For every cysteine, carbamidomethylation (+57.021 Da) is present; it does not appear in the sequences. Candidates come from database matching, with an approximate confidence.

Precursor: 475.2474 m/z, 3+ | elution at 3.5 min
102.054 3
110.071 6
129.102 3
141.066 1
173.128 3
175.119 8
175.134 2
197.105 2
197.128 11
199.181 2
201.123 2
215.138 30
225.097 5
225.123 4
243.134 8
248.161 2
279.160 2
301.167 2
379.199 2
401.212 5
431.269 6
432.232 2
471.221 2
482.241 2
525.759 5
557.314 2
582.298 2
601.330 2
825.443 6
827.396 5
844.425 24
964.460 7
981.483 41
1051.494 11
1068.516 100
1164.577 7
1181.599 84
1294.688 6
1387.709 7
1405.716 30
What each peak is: a1 102.054, immonium H 110.071, int LS-28 173.128, y1 175.119, int SH-28 197.105, int LS 201.123, a2 215.138, int SH 225.097, b2-18 225.123, b2 243.134, y4(2+) 279.160, y6(2+) 379.199, y3 401.212, y11(3+) 432.232, y8-18(2+) 482.241, y9-18(2+) 525.759, y4 557.314, y10-18(2+) 582.298, y7-17 827.396, y7 844.425, y8-17 964.460, y8 981.483, y9-17 1051.494, y9 1068.516, y10-17 1164.577, y10 1181.599, y11 1294.688
Proposed peptide: ELLSHSAERPER - 0.99
Modifications: none
Chemical formula: C59H98N20O21
Theoretical neutral mass: 1422.7215 Da
Precursor error: -0.8 ppm
Backbone bonds with an ion: 9 of 11
Order not fixed by the main ion series: A7-E8, P10-E11

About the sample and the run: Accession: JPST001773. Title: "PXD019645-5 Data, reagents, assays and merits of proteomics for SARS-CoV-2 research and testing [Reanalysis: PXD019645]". The protease used was trypsin. Data acquired on Orbitrap Fusion Lumos.